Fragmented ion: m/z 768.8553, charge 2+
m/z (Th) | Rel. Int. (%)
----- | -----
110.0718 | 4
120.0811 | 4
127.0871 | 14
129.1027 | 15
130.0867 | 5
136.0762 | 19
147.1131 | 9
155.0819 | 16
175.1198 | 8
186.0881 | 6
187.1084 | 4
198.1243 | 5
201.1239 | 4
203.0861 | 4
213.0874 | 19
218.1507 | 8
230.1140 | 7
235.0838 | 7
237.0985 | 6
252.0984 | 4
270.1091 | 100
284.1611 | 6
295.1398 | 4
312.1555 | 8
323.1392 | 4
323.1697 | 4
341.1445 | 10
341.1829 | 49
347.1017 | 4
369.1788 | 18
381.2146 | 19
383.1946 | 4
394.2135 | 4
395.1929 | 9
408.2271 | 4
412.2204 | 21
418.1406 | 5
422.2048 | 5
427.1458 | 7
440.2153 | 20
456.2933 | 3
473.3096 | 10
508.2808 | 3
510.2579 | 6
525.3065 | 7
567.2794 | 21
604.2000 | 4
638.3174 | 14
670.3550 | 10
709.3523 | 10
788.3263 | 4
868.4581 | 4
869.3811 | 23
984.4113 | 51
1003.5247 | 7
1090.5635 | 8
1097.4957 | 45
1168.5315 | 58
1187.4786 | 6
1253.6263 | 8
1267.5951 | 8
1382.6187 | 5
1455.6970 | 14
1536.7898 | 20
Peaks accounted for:
mz,ion
127.09,a2
129.10,y1-H2O
130.09,y1-NH3
136.08,imm(Y)
147.11,y1
155.08,b2
201.12,y2-NH3
213.09,int. PD
218.15,y2
252.10,b3-H2O
270.11,b3
312.16,int. PDV
341.18,a4
347.10,int. DC(+57.02)A
369.18,b4
381.21,y3
383.19,int. PDVA
412.22,a5
418.14,int. DC(+57.02)AA
422.20,b5-H2O
440.22,b5
510.26,y4
567.28,y5
638.32,y6
709.35,y7
869.38,y8
984.41,y9
1097.50,y10
1168.53,y11
1267.60,y12
1382.62,y13
Possible sequences:
* GPDVAIDC(+57.02)AAGEYAK - very strong
Elemental formula: C65H101N17O24S
Calculated monoisotopic mass: 1535.6926 Da
Intensity explained: 74%
Backbone bonds with an ion: 13 of 14
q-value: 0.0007
Species: Sordaria macrospora
Observed mass: 1535.696 Da
Order not shown by the fragments: G1-P2

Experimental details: The sample was sourced from Sordaria macrospora. Experimental condition: material: mycelium; medium: Sordaria Westergaard's medium with 50 nM biotin and 40 mg/L arginine; time: 4 days growth; treatment: biotin boost 10 µM, 30 min; extract: biotin affinity purification (Strep-Tactin). Protein cleavage by trypsin. Measured on Q Exactive HF. Processing: isotope clusters collapsed and converted to charge 1; other peaks left as measured.